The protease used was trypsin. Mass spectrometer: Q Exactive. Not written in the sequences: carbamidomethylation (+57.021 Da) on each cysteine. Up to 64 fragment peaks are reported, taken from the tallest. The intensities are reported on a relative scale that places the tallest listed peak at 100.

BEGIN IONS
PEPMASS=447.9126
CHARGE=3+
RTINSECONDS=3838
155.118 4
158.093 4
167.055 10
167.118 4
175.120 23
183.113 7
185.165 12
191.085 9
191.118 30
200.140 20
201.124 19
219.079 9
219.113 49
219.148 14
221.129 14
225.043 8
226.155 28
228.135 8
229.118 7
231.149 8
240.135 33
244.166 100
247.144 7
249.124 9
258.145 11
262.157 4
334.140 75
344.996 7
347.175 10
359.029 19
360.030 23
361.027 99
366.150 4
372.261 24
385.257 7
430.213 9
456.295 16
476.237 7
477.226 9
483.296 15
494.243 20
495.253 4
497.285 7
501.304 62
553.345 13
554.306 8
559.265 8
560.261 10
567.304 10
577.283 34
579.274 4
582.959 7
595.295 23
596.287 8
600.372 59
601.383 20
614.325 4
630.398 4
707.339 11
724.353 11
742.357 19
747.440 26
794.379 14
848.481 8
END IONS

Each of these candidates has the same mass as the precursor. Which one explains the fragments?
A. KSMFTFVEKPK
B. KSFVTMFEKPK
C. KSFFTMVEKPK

Candidate A, KSMFTFVEKPK. Matching b and y ions: 10 for A, 3 for B and 5 for C.

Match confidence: 99%
Marked peaks: y2 = 244.166, y4 = 501.304, y5 = 600.372, b5-H2O = 577.283, y2-H2O = 226.155, y6 = 747.440, y3 = 372.261, b5 = 595.295, b4 = 494.243, b6 = 742.357, y4-H2O = 483.296, b6-H2O = 724.353, b3 = 347.175, y7 = 848.481, b4-H2O = 476.237, int SMF = 366.150